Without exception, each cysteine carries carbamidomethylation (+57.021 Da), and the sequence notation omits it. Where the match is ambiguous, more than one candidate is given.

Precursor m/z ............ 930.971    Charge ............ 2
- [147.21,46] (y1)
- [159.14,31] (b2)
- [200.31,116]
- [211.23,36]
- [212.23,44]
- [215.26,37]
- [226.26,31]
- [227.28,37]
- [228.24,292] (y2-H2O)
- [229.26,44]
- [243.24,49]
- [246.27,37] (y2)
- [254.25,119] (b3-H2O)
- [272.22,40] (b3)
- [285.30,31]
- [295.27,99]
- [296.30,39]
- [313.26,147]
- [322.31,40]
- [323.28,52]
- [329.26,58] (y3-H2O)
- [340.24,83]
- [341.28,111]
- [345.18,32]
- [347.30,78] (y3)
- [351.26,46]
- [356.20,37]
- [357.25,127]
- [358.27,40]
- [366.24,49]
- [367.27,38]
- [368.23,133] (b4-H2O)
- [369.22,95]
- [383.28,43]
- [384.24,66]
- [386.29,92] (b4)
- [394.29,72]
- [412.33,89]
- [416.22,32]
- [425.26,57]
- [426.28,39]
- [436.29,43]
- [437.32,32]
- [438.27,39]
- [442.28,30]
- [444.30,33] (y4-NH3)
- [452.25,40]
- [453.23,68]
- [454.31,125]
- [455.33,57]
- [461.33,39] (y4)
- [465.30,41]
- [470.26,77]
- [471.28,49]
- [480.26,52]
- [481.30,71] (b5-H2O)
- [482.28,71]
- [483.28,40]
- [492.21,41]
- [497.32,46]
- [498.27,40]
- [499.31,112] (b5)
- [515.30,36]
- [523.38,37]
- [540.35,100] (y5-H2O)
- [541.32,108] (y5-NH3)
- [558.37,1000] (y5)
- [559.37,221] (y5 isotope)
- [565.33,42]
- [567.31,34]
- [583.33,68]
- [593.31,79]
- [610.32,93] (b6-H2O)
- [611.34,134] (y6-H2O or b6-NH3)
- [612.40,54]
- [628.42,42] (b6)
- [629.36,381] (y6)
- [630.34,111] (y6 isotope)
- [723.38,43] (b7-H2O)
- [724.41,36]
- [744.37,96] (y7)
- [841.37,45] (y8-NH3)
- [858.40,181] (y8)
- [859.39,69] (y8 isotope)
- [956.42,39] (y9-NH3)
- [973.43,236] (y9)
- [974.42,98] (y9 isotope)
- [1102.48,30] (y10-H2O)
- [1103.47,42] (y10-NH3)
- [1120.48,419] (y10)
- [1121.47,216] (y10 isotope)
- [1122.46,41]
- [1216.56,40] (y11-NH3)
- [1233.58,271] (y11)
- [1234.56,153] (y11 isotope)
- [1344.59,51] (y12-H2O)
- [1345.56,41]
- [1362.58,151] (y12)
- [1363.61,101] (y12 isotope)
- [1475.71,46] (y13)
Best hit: GTINLELFDNDAPNTVK
How sure: firm
Matched intensity: 64%
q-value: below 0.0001
Source protein: Peptidyl-prolyl cis-trans isomerase (Tery_0301, Q119P4)
Taxon: Trichodesmium erythraeum
Precursor neutral mass: 1859.927 Da
Stretches of unproven order: G1-T2

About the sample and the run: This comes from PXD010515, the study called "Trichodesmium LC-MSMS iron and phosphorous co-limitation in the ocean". Biological source: Trichodesmium erythraeum IMS101. Recorded for this sample: strain: IMS101. For digestion, trypsin was used. Acquired on Orbitrap Fusion. Fragment tolerance: 0.5 m/z.